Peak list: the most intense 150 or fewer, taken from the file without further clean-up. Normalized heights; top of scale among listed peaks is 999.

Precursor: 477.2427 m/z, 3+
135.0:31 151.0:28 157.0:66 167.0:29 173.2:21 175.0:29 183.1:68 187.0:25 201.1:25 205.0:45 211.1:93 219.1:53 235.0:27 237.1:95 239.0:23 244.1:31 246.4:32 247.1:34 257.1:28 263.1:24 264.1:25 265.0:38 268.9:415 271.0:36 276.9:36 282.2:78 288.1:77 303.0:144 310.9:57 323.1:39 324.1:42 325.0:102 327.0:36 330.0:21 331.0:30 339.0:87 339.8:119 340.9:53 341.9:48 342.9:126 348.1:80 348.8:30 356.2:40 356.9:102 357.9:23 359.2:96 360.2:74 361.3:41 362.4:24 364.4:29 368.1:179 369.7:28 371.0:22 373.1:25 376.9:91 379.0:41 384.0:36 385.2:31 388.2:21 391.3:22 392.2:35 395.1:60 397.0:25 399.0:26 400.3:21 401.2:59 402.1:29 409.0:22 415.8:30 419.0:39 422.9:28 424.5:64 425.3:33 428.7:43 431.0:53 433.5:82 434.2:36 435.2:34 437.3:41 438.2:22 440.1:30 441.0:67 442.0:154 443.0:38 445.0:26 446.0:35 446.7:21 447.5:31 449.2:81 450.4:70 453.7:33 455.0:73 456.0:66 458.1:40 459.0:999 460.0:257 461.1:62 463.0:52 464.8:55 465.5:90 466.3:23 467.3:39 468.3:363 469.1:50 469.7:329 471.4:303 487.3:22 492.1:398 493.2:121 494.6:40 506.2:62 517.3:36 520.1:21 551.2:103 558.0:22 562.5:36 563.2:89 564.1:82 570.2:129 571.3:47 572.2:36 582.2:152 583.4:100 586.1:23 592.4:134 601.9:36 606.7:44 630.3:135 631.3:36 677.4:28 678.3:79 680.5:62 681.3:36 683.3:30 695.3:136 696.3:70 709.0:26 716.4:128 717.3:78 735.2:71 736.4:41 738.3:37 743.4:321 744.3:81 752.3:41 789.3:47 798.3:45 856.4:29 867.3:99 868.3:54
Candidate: FVTAYLGDAGM(ox)LR (99%)
Chemical formula: C64H100N16O19S
Mass error: -0.6 ppm
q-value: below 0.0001
Organism: Escherichia coli
Precursor neutral mass: 1428.706 Da
Order not fixed by the main ion series: F1-V2, T3-Y5, G10-M11
Ion assignments: y1 at 175.0, y2 at 288.1, y4 at 492.1, y5 at 563.2, y6 2+ at 339.8, y7 2+ at 368.1, y11 2+ at 592.4, b2 at 247.1, b5 at 582.2, b6 at 695.3, b7 at 752.3, b7 2+ at 376.9, b8 at 867.3, b9 2+ at 469.7, y7-H2O 2+ at 359.2, p-H2O 3+ at 471.4, y4 isotope at 493.2, b6 isotope at 696.3, b8 isotope at 868.3

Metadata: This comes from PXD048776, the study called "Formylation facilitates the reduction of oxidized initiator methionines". Species: Escherichia coli. Conditions of this sample: method: C18 nanoLC, Orbitrap Fusion Lumos, positive mode, DDA CID. Proteolysis was carried out with trypsin. For these spectra the fragmentation method was CID. Expect fragment mass errors of up to 0.5 m/z.